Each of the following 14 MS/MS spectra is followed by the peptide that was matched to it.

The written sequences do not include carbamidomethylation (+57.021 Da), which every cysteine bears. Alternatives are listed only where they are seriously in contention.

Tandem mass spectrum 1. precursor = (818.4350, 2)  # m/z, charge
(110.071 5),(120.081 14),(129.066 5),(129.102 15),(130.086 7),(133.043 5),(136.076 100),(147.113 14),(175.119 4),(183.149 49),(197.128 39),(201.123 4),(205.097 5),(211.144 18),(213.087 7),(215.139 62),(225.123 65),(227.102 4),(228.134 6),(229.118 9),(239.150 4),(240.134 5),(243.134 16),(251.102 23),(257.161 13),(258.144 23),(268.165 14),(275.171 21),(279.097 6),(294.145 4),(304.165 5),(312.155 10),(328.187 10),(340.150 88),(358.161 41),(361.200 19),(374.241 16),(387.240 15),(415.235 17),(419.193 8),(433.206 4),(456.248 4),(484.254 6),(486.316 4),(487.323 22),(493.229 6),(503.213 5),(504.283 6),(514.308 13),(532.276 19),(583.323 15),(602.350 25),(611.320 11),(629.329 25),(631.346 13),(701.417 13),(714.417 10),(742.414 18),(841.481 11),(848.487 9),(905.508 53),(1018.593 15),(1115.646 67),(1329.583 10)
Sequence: ELDYPIGFVDLVQK (prob. 0.99)
Bonds covered: 12 of 13
Marked peaks:
147.11  y1 +K
275.17  y2 +Q
374.24  y3 +V
487.32  y4 +L
602.35  y5 +D
701.42  y6 +V
848.49  y7 +F
905.51  y8 +G
1018.59  y9 +I
1115.65  y10 +P
243.13  b2 +EL
358.16  b3 +D
129.10  y1-H2O
130.09  y1-NH3
257.16  y2-H2O
258.14  y2-NH3
631.35  y11-NH3²⁺
225.12  b2-H2O
340.15  b3-H2O
503.21  b4-H2O
215.14  a2
183.15  int. PI-CO
201.12  int. LD-CO
205.10  int. GF
211.14  int. PI
228.13  int. VQ
229.12  int. LD
251.10  int. DY-CO
268.17  int. PIG
279.10  int. DY
304.17  int. GFV
328.19  int. VDL
415.24  int. PIGF
419.19  int. GFVD
456.25  int. DLVQ
629.33  int. PIGFVD
120.08  imm(F)
136.08  imm(Y)

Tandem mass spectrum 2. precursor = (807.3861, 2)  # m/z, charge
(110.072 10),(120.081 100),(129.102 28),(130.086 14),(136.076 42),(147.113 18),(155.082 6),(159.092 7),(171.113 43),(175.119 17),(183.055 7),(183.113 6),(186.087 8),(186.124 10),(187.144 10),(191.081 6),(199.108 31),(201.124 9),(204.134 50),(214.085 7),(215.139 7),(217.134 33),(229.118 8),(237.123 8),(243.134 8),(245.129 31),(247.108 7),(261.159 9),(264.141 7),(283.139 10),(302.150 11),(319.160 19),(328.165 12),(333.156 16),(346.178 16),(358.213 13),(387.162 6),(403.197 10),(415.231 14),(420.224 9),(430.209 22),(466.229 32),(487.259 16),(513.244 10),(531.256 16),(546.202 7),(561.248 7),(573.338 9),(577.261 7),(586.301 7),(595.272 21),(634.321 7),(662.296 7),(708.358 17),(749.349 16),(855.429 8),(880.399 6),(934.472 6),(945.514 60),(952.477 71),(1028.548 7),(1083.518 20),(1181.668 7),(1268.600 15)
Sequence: TPFGQMPFLEFDGK (prob. 0.99)
Bonds covered: 12 of 13
Marked peaks:
147.11  y1 +K
204.13  y2 +G
319.16  y3 +D
466.23  y4 +F
595.27  y5 +E
708.36  y6 +L
855.43  y7 +F
952.48  y8 +P
1083.52  y9 +M
1268.60  y11 +GQ
199.11  b2 +TP
346.18  b3 +F
403.20  b4 +G
531.26  b5 +Q
662.30  b6 +M
129.10  y1-H2O
130.09  y1-NH3
186.12  y2-H2O
577.26  y5-H2O
934.47  y8-H2O
328.17  b3-H2O
513.24  b5-H2O
171.11  a2
186.09  int. GQ
215.14  int. LE-CO
217.13  int. PF-CO
243.13  int. LE
245.13  int. PF
261.16  int. FL
302.15  int. PFG
333.16  int. FGQ
358.21  int. PFL
430.21  int. PFGQ
487.26  int. PFLE
561.25  int. PFGQM
634.32  int. PFLEF
749.35  int. PFLEFD
120.08  imm(F)

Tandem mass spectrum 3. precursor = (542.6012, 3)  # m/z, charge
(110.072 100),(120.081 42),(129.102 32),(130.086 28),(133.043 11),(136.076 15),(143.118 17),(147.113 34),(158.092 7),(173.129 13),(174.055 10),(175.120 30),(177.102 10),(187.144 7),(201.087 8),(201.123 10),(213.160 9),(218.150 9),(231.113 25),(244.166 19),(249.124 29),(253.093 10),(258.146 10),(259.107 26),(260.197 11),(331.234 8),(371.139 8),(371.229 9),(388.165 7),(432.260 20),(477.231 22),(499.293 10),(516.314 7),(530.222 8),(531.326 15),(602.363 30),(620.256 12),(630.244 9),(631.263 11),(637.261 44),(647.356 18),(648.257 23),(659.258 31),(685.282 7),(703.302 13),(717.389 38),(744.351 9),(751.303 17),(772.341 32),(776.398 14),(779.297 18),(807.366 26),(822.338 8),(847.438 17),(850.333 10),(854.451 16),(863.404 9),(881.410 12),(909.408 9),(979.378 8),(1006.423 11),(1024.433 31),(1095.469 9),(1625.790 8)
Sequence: EERDELHDAVSGIR (prob. 0.99)
Bonds covered: 8 of 13
Marked peaks:
175.12  y1 +R
432.26  y4 +SGI
531.33  y5 +V
602.36  y6 +A
717.39  y7 +D
854.45  y8 +H
530.22  b4
659.26  b5 +E
772.34  b6 +L
909.41  b7 +H
1024.43  b8 +D
1095.47  b9 +A
158.09  y1-NH3
1006.42  b8-H2O
744.35  a6
881.41  a7
1625.79  prec
258.15  int. AVS
110.07  imm(H)

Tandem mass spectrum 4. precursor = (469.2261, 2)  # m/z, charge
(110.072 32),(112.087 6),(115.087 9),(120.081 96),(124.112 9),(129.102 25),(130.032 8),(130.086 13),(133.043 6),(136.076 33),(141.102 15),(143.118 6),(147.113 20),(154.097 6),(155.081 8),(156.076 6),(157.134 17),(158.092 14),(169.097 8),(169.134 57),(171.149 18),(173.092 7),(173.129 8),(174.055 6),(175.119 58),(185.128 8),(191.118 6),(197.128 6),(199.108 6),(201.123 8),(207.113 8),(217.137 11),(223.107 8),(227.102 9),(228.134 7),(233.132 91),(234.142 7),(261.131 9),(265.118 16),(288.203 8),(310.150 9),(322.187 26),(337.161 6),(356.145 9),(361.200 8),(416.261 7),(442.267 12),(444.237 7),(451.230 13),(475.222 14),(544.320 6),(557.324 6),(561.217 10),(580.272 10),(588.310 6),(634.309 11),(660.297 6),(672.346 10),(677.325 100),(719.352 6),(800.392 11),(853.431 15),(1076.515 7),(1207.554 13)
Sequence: M(ox)IPEEFR (prob. 0.99)
Bonds covered: 5 of 6
Marked peaks:
175.12  y1 +R
322.19  y2 +F
451.23  y3 +E
580.27  y4 +E
677.33  y5 +P
158.09  y1-NH3
660.30  y5-NH3
197.13  b2-CH4SO
233.13  a2
199.11  int. PE-CO
227.10  int. PE
356.15  int. PEE
112.09  imm(R-NH3)
120.08  imm(F)

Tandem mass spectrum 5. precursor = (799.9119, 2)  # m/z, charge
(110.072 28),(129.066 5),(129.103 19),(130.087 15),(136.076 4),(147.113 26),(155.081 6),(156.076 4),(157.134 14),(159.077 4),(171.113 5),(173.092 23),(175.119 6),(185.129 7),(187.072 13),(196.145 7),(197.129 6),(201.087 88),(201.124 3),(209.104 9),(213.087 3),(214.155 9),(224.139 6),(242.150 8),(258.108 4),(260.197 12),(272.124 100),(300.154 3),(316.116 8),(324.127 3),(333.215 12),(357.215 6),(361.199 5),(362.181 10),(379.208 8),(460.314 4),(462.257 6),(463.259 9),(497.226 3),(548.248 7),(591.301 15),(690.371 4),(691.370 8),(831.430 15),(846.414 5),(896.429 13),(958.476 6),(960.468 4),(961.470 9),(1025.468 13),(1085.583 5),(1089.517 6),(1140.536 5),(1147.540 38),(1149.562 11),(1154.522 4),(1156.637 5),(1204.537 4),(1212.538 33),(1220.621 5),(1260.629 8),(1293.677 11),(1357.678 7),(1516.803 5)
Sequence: QIHADINAM(ox)ETVIK (prob. 0.90)
Bonds covered: 5 of 13
Marked peaks:
147.11  y1 +K
260.20  y2 +I
460.31  y4 +TV
1220.62  y11
1357.68  y12 +H
242.15  b2 +QI
379.21  b3 +H
129.10  y1-H2O
130.09  y1-NH3
1085.58  y10-CH4SO
1293.68  y12-CH4SO
224.14  b2-H2O
361.20  b3-H2O
362.18  b3-NH3
548.25  b5-NH3
846.41  b8-NH3
497.23  b9-NH3²⁺
214.16  a2
300.15  int. ADI
110.07  imm(H)

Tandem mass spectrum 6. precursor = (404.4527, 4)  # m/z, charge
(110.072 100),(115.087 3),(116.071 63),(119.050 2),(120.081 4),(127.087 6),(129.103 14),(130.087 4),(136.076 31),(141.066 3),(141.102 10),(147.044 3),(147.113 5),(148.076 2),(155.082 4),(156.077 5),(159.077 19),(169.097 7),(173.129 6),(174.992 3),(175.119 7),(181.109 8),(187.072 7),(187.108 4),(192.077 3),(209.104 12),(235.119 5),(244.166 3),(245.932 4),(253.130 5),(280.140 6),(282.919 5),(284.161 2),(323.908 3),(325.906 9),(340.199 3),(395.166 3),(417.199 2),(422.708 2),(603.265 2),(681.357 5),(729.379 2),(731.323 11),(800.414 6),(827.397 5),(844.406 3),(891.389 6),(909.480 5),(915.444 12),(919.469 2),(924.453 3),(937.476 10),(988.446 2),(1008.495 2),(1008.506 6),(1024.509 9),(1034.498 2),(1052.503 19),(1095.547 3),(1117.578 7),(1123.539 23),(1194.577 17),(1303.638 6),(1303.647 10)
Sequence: DAAHHAQLAHAAHPAP (prob. 0.99)
Bonds covered: 12 of 15
Marked peaks:
116.07  y1 +P
187.11  y2 +A
284.16  y3 +P
187.07  b2 +DA
395.17  b4 +AH
603.27  b6 +HA
731.32  b7 +Q
844.41  b8 +L
422.71  b8²⁺
915.44  b9 +A
1052.50  b10 +H
1123.54  b11 +A
1194.58  b12 +A
169.10  y2-H2O
1034.50  b10-H2O
159.08  a2
1024.51  a10
1095.55  a11
181.11  int. AH-CO
209.10  int. AH
235.12  int. HP
280.14  int. AAH
417.20  int. AAHH
110.07  imm(H)

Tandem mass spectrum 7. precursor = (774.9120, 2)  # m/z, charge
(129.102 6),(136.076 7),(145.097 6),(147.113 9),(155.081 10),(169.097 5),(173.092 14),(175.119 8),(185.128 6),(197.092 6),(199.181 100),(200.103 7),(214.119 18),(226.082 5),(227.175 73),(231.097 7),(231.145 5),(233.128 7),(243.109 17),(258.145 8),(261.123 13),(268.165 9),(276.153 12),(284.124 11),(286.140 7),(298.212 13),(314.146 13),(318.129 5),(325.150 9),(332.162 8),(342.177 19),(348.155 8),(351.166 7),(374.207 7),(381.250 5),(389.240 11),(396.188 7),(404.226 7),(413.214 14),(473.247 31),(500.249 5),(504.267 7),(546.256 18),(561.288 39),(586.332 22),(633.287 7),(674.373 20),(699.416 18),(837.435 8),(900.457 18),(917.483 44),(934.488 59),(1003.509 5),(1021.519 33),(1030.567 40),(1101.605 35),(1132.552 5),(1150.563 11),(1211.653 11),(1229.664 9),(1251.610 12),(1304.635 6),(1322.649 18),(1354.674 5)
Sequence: LLATESPYIGDIEK (prob. 0.99)
Bonds covered: 12 of 13
Marked peaks:
147.11  y1 +K
276.15  y2 +E
389.24  y3 +I
504.27  y4 +D
561.29  y5 +G
674.37  y6 +I
837.44  y7 +Y
934.49  y8 +P
1021.52  y9 +S
1150.56  y10 +E
1251.61  y11 +T
1322.65  y12 +A
227.18  b2 +LL
298.21  b3 +A
129.10  y1-H2O
258.15  y2-H2O
1003.51  y9-H2O
1132.55  y10-H2O
1304.64  y12-H2O
381.25  b4-H2O
199.18  a2
145.10  int. AT-CO
155.08  int. AT-H2O
173.09  int. AT
185.13  int. LA
231.10  int. TE
233.13  int. PY-CO
261.12  int. PY
286.14  int. IGD
318.13  int. TES
348.16  int. SPY
374.21  int. PYI
546.26  int. PYIGD
136.08  imm(Y)

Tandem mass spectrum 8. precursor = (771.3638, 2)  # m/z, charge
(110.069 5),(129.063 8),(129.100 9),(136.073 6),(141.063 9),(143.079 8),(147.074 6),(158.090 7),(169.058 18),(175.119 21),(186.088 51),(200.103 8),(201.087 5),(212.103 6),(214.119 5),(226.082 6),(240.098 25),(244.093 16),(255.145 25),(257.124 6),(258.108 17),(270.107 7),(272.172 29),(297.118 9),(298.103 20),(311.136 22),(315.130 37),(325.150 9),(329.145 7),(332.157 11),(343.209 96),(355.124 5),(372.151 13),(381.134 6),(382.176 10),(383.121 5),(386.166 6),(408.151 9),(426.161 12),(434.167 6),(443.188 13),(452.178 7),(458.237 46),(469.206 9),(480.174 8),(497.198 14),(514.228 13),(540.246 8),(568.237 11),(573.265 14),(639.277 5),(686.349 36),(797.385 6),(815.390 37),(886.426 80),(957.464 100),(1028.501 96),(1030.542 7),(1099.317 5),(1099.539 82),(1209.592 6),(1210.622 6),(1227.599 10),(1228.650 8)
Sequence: ANEQAAAAELDDAPR (prob. 0.99)
Bonds covered: 13 of 14
Marked peaks:
175.12  y1 +R
272.17  y2 +P
343.21  y3 +A
458.24  y4 +D
573.27  y5 +D
686.35  y6 +L
815.39  y7 +E
886.43  y8 +A
957.46  y9 +A
1028.50  y10 +A
1099.54  y11 +A
1227.60  y12 +Q
186.09  b2 +AN
315.13  b3 +E
443.19  b4 +Q
514.23  b5 +A
255.15  y2-NH3
797.39  y7-H2O
1209.59  y12-H2O
169.06  b2-NH3
297.12  b3-H2O
298.10  b3-NH3
426.16  b4-NH3
497.20  b5-NH3
568.24  b6-NH3
639.28  b7-NH3
158.09  a2
200.10  int. QA
201.09  int. AE
214.12  int. AAA
226.08  int. NE-H2O
240.10  int. EQ-H2O
244.09  int. NE
258.11  int. EQ
311.14  int. EQA-H2O
329.15  int. EQA
372.15  int. NEQ

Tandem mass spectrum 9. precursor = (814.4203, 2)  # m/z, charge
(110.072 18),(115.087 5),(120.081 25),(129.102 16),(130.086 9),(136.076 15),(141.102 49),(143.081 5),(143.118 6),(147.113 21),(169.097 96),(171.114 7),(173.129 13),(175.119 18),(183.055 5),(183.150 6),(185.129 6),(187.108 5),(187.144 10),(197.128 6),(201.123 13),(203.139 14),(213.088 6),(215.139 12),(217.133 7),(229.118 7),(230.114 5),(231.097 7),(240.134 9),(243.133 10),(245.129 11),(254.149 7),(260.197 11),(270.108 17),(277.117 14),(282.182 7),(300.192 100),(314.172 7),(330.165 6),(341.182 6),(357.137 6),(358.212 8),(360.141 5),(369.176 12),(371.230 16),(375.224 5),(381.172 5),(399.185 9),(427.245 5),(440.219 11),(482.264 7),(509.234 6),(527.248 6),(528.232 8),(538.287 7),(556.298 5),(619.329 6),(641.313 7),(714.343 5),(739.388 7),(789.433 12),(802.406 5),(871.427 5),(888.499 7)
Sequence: AASTNPFLSPGDVAPAL (prob. 0.90)
Bonds covered: 7 of 16
Marked peaks:
203.14  y2 +AL
300.19  y3 +P
371.23  y4 +A
739.39  y8
143.08  b2 +AA
230.11  b3 +S
802.41  b8
185.13  y2-H2O
282.18  y3-H2O
871.43  b9-H2O
115.09  a2
240.13  int. APA
270.11  int. PGD
357.14  int. SPGD
358.21  int. PFL
369.18  int. PGDV
120.08  imm(F)

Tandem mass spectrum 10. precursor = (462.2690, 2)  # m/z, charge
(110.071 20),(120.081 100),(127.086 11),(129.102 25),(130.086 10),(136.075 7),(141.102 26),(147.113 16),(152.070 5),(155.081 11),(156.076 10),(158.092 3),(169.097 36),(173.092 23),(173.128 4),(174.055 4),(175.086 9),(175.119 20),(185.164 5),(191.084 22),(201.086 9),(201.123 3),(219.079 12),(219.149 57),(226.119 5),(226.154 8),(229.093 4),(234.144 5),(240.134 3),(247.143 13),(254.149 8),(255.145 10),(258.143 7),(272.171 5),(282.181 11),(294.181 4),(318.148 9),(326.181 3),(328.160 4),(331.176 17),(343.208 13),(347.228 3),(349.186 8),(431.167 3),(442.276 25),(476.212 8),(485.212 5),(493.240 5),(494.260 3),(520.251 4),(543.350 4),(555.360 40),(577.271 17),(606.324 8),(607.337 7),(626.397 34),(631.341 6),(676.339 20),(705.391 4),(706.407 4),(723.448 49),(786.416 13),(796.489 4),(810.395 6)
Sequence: AEPALVAPR (prob. 0.99)
Bonds covered: 7 of 8 | Taxon: Spodoptera frugiperda
Marked peaks:
175.12  y1 +R
272.17  y2 +P
343.21  y3 +A
442.28  y4 +V
555.36  y5 +L
626.40  y6 +A
723.45  y7 +P
201.09  b2 +AE
158.09  y1-NH3
255.15  y2-NH3
326.18  y3-NH3
173.09  a2
282.18  int. PAL

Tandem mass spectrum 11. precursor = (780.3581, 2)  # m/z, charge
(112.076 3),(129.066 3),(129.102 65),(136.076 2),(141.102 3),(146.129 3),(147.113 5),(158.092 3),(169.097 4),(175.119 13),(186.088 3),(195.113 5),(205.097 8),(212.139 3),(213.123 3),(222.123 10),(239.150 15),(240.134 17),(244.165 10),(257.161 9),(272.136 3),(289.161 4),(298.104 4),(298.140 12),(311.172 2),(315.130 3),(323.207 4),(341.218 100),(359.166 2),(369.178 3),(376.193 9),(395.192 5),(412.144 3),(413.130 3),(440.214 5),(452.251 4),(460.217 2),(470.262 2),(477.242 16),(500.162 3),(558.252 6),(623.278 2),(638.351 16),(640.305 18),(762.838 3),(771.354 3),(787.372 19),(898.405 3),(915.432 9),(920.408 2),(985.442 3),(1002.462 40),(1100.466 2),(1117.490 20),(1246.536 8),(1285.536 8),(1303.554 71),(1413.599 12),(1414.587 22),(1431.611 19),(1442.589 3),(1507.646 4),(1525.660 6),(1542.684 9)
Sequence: KQGEDSQFYTSNR (prob. 0.99)
Bonds covered: 12 of 12 | Taxon: Spodoptera frugiperda
Marked peaks:
175.12  y1 +R
289.16  y2 +N
376.19  y3 +S
477.24  y4 +T
640.31  y5 +Y
787.37  y6 +F
915.43  y7 +Q
1002.46  y8 +S
1117.49  y9 +D
1246.54  y10 +E
1303.55  y11 +G
1431.61  y12 +Q
257.16  b2 +KQ
558.25  b5 +GED
920.41  b8 +SQF
158.09  y1-NH3
272.14  y2-NH3
359.17  y3-NH3
460.22  y4-NH3
623.28  y5-NH3
898.41  y7-NH3
985.44  y8-NH3
1100.47  y9-NH3
1285.54  y11-H2O
1413.60  y12-H2O
1414.59  y12-NH3
239.15  b2-H2O
240.13  b2-NH3
771.35  prec-H2O²⁺
186.09  int. QG
315.13  int. QGE
136.08  imm(Y)

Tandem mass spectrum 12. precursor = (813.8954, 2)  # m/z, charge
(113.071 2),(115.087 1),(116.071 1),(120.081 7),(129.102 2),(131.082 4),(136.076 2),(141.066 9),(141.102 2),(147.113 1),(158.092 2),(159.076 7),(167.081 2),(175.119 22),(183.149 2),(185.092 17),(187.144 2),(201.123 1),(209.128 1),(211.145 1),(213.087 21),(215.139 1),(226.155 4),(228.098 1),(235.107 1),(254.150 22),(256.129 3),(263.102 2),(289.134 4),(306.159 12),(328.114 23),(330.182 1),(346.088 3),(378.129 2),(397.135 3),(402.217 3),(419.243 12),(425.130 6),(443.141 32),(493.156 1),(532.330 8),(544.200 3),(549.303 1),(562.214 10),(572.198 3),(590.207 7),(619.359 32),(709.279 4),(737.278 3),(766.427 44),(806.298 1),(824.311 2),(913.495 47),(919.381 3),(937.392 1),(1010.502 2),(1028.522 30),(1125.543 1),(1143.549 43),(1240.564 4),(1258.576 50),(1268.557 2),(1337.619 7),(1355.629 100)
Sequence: GTLPDDDFFSLLMR (prob. 0.99)
Bonds covered: 12 of 13 | Taxon: Spodoptera frugiperda
Marked peaks:
175.12  y1 +R
306.16  y2 +M
419.24  y3 +L
532.33  y4 +L
619.36  y5 +S
766.43  y6 +F
913.50  y7 +F
1028.52  y8 +D
1143.55  y9 +D
1258.58  y10 +D
1355.63  y11 +P
159.08  b2 +GT
158.09  y1-NH3
289.13  y2-NH3
402.22  y3-NH3
1125.54  y9-H2O
1240.56  y10-H2O
1337.62  y11-H2O
141.07  b2-H2O
254.15  b3-H2O
131.08  a2
183.15  int. LP-CO
185.09  int. PD-CO
187.14  int. TL-CO
201.12  int. SL
211.15  int. LP
213.09  int. PD
215.14  int. TL
235.11  int. FS
263.10  int. DF
328.11  int. PDD
346.09  int. DDD
378.13  int. DDF
443.14  int. PDDD
493.16  int. DDDF
590.21  int. PDDDF
737.28  int. PDDDFF
120.08  imm(F)

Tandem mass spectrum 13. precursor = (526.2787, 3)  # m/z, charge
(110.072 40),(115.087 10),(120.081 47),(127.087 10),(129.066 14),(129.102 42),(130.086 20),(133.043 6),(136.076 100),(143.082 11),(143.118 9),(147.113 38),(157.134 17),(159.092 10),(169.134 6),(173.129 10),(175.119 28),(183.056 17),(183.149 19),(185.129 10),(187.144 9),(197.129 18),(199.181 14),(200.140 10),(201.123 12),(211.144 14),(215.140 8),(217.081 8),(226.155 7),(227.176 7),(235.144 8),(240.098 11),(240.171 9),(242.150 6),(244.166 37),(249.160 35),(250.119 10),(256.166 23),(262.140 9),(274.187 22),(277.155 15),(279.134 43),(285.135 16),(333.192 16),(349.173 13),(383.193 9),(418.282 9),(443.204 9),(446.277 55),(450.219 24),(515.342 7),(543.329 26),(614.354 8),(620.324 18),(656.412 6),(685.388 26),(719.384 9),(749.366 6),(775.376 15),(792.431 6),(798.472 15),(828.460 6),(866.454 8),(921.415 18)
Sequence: KGFIPIGDEGLTSDK (prob. 0.99)
Bonds covered: 10 of 14
Marked peaks:
147.11  y1 +K
262.14  y2 +D
349.17  y3 +S
450.22  y4 +T
620.32  y6 +GL
749.37  y7 +E
921.42  y9 +GD
333.19  b3 +KGF
446.28  b4 +I
543.33  b5 +P
656.41  b6 +I
828.46  b8 +GD
129.10  y1-H2O
130.09  y1-NH3
418.28  a4
383.19  int. PIGD
120.08  imm(F)

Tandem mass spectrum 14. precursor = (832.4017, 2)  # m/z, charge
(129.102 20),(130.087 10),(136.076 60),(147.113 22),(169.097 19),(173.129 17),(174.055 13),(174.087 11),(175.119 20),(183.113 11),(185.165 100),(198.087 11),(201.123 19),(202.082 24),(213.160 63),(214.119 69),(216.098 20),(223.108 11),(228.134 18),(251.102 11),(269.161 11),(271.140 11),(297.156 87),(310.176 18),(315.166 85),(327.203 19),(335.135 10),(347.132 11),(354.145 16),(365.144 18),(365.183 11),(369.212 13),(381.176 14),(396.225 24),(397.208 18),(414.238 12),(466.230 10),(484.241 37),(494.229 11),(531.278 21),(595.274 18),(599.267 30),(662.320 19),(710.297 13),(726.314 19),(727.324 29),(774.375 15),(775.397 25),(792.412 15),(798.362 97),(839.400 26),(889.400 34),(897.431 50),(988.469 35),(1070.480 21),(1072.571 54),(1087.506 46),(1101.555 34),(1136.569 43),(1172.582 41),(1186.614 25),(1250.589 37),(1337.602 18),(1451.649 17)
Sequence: LDNGYLVDEENNIR (prob. 0.90)
Bonds covered: 5 of 13
Marked peaks:
175.12  y1 +R
774.38  y6
889.40  y7 +D
988.47  y8 +V
1101.56  y9 +L
775.40  b7
201.12  a2
315.17  a3
136.08  imm(Y)

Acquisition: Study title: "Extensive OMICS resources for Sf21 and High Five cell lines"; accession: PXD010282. The study covers Spodoptera frugiperda and Trichoplusia ni. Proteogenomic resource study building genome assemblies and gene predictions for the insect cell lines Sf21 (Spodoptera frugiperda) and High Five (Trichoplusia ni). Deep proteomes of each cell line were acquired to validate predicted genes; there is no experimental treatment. The peptides result from digestion with trypsin. Processing: isotope clusters collapsed and converted to charge 1; other peaks left as measured.